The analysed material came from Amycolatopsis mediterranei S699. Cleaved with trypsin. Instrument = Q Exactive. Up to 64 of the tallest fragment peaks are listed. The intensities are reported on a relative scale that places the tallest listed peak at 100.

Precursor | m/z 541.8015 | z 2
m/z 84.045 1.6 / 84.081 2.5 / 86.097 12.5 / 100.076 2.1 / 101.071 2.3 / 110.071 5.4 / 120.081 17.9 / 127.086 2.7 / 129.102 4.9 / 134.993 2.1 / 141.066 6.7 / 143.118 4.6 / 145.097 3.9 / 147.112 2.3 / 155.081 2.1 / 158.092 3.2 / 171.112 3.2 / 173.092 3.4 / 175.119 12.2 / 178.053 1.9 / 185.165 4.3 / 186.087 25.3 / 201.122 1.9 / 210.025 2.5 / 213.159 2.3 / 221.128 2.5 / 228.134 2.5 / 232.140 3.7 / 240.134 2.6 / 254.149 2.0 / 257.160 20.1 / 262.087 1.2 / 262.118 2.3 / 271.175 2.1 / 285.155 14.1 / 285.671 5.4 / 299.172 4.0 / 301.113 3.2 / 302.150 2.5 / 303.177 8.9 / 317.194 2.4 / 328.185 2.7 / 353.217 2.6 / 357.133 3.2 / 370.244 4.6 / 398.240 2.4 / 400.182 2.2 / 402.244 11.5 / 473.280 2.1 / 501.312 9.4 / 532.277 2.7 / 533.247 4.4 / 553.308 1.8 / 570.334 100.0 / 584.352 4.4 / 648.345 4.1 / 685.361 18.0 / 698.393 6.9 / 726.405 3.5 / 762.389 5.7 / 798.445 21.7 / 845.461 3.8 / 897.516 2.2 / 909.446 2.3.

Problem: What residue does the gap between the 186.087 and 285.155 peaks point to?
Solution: The gap amounts to 99.068; the matching residue is valine (V) at residue mass 99.068.

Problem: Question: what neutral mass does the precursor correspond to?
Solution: 1081.588 Da, i.e. (m/z − 1.00728) × 2.

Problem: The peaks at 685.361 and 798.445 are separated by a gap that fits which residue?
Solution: Observed 113.084, residue mass 113.084, matched to leucine or isoleucine (L/I).

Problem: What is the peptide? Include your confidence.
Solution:
  GGAVLDPGVAAR, probability 99%

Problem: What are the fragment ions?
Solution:
- y1, 175.119
- y3, 317.194
- y5, 473.280
- y6, 570.334
- y6++, 285.671
- y7, 685.361
- y8, 798.445
- y9, 897.516
- b3, 186.087
- b4, 285.155
- b5, 398.240
- y6-NH3, 553.308
- a3, 158.092
- a4, 257.160
- a5, 370.244
- int(PG-CO), 127.086
- int(AV-CO), 143.118
- int(PG), 155.081
- int(AV), 171.112
- int(VL-CO), 185.165
- int(VL), 213.159
- int(GAV), 228.134
- int(PGV), 254.149
- int(GVAA), 299.172
- int(VLD), 328.185
- imm. L/I, 86.097
Probably mixed in: ATFNM[+15.9949]VVAGR, 2+, precursor 541.28. Ions: b2 173.092, y2 232.140, y3 303.177, y4 402.244, y5 501.312, y6 648.345, y7 762.389